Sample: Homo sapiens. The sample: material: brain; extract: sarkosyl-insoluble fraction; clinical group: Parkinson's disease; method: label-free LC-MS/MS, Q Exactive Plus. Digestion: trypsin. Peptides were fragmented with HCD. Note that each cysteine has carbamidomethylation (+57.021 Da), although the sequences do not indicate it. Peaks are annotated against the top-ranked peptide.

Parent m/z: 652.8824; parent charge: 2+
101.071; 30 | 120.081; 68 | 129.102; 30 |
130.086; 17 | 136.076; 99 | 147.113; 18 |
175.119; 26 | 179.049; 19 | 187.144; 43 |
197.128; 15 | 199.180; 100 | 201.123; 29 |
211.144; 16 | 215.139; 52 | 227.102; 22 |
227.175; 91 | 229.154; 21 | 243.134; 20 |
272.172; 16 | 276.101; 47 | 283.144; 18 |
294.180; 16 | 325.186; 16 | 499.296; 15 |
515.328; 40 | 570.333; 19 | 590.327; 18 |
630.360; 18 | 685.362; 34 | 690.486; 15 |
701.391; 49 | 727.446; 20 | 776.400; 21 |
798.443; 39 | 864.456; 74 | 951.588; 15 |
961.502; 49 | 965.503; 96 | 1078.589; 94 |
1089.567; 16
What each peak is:
| m/z | ion |
|---|---|
| 199.18 | a2 |
| 136.08 | imm. Y |
| 965.50 | y8 |
| 1078.59 | y9 |
| 227.18 | b2 |
| 864.46 | y7 |
| 215.14 | internal LT |
| 701.39 | y6 |
| 187.14 | internal LT-28 |
| 515.33 | y4 |
| 175.12 | y1 |
| 630.36 | y5 |
| 197.13 | internal LT-18 |
Potential peptides:
  LLLTYADNILR | secure
Modified residues: none
Calculated mass: 1303.7500 Da
Precursor mass error: +0.2 ppm
Share of listed intensity explained: 55%
Backbone bonds with an ion: 7 of 10
Protein match: Peptide-N(4)-(N-acetyl-beta-glucosaminyl)asparagine amidase (NGLY1, Q96IV0)
Taxon: Homo sapiens
Measured neutral mass: 1303.750 Da